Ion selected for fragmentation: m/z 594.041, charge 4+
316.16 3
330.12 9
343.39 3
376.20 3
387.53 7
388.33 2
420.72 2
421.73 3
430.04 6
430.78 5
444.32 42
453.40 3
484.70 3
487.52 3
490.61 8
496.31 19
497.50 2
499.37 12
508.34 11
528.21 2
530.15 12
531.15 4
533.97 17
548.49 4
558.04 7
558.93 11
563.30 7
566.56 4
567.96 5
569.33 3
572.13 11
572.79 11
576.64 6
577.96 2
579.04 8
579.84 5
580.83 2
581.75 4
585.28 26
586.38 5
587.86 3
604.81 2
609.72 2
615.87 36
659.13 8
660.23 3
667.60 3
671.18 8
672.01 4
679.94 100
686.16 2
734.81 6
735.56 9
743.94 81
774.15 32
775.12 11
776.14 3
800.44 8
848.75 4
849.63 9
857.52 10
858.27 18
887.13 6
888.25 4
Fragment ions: 615.87 y10²⁺; 679.94 y11²⁺; 743.94 y12²⁺; 496.31 y12³⁺; 533.97 y13³⁺; 858.27 y14²⁺; 530.15 b2; 659.13 b3; 330.12 b3²⁺; 774.15 b4; 444.32 b5²⁺; 508.34 b6²⁺; 572.13 y14³⁺ or b7²⁺; 531.15 b2 isotope; 660.23 b3 isotope; 775.12 b4 isotope
Top candidate: (tmt)-NWEDLQQDFQGIQETHR
Certainty: 99%
Also possible: none found
Monoisotopic mass: 2372.1348 Da
Organism: Mus musculus
Precursor neutral mass: 2372.135 Da
Order not shown by the fragments: N1-W2, D8-R17

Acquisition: Sample: Mus musculus. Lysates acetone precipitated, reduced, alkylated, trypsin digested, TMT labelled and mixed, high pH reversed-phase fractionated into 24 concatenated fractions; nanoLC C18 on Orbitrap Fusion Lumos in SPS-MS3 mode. Cleavage enzyme: trypsin. Fragmentation mode: CID. Fragments were measured at unit resolution, so match them within 0.5 m/z.